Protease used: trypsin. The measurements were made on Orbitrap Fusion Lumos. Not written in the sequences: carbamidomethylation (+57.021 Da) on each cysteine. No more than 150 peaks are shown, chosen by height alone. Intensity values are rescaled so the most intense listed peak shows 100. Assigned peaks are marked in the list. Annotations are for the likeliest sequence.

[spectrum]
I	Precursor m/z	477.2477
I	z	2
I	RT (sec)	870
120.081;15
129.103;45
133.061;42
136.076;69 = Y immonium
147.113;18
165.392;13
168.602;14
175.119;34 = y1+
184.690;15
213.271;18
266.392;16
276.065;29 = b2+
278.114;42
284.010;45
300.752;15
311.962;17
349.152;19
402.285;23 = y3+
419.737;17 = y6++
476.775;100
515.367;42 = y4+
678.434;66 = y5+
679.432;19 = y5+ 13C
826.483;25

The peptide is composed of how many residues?
Residue count: 7.

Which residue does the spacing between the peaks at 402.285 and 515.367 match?
It works out to 113.082, which fits leucine or isoleucine (L/I) (residue mass 113.084).

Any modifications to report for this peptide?
Negative.

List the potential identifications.
DCYLVKR, probability 99%

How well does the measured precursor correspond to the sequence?
Error +0.8 ppm vs. calculated m/z 477.2473.